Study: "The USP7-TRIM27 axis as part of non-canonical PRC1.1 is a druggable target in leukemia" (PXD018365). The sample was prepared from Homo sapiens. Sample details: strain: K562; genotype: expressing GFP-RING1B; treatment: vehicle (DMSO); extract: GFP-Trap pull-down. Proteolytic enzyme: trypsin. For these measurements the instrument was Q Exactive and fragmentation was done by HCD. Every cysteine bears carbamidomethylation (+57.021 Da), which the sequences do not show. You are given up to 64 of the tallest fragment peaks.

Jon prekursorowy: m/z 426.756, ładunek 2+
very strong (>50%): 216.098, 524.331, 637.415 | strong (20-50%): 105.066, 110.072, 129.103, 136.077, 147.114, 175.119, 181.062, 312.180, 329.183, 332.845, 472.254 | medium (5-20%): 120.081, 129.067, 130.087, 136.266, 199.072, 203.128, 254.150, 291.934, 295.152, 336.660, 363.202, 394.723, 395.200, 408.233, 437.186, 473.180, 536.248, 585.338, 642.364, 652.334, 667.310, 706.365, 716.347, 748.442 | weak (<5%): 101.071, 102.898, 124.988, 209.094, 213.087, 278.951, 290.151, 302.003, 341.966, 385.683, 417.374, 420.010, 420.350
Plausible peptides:
  SQLVIHR, 0.90
Modified residues: none
Formula: C37H65N13O10
Intensity explained: 48%
Identified fragments: imm. Q at 101.071, imm. H at 110.072, y1 at 175.119, b2-17 at 199.072, b2 at 216.098, y2-17 at 295.152, y2 at 312.180, b3 at 329.183, y3-17 at 408.233, y4 at 524.331, y5 at 637.415, y6-17 at 748.442